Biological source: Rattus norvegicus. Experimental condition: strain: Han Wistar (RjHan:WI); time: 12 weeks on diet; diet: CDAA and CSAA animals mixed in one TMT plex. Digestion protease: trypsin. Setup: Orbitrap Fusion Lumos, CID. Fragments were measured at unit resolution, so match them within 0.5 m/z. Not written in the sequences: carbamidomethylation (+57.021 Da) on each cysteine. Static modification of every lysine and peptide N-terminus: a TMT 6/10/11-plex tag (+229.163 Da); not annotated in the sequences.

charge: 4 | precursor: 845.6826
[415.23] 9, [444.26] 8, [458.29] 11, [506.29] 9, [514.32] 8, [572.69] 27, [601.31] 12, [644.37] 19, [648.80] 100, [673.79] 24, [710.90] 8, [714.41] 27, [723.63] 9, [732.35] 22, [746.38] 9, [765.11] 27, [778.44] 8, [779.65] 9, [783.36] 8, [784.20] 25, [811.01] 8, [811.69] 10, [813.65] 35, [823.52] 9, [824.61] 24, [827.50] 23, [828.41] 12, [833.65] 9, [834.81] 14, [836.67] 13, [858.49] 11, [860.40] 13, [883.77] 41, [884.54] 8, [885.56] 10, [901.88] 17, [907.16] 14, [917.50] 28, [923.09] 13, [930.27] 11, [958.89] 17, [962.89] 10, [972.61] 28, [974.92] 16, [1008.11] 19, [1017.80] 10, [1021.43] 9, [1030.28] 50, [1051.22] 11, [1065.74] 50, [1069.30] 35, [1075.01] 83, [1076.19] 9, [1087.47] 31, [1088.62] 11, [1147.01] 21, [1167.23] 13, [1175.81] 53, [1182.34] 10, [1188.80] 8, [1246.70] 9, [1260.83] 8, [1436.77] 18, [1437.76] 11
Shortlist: {"EVWSEGLGYADVENRVPCKPETVMR": 0.99}
PTMs: only the fixed ones | Monoisotopic mass: 3378.7106 Da | Error: -2.8 ppm | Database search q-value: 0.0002 | Species: Rattus norvegicus | Stretches of unproven order: S4-E5, N14-R15, P17-K19, P20-E21, T22-M24
Explained peaks: 506.29 = y4, 732.35 = y6, 723.63 = y10(2+), 858.49 = y12(2+), 923.09 = y13(2+), 972.61 = y14(2+), 648.80 = y14(3+), 1030.28 = y15(2+), 1065.74 = y16(2+), 710.90 = y16(3+), 1147.01 = y17(2+), 1175.81 = y18(2+), 784.20 = y18(3+), 1260.83 = y20(2+), 974.92 = y23(3+), 1008.11 = y24(3+), 458.29 = b2, 644.37 = b3, 860.40 = b5, 917.50 = b6, 1087.47 = b8, 1436.77 = b11, 1017.80 = b16(2+), 1069.30 = b24(3+), 883.77 = b19(3+) or y21(3+), 1088.62 = b8 13C